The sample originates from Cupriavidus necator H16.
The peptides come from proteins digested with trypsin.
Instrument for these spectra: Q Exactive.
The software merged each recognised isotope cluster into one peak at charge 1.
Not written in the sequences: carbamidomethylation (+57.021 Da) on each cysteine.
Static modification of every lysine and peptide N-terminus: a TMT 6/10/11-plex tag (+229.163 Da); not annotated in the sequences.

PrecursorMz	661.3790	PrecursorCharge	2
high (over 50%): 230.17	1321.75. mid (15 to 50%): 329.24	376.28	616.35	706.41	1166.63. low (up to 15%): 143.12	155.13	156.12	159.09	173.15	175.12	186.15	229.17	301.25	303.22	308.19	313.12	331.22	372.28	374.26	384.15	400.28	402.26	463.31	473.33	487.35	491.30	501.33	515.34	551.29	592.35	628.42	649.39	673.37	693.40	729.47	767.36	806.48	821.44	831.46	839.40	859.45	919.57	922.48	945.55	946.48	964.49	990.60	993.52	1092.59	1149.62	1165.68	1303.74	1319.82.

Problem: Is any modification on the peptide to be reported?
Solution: None.

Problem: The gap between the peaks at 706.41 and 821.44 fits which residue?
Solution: Between the peaks lies a gap of 115.03, matching aspartate (D), for which the residue mass is 115.03.

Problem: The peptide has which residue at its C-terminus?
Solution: K (lysine).

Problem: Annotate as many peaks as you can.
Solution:
ion	m/z
imm. W	159.09
cleaved tag	230.17
a1	301.25
b1	329.24
a2	372.28
y1	376.28
b2	400.28
y2	463.31
a3	473.33
b3	501.33
b4	616.35
y3	649.39
b5	673.37
y4	706.41
y5	821.44
a6	831.46
b6	859.45
y6	922.48
y7	993.52
p	1321.75

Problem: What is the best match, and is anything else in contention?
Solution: VATDGWSK
Estimated probability: 99%

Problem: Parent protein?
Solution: 1-(5-phosphoribosyl)-5-[(5-phosphoribosylamino)methylideneamino] imidazole-4-carboxamide isomerase (hisA, Q0K692), residues 137 to 144.

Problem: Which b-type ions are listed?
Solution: b1, b2, b3, b4, b5 and b6.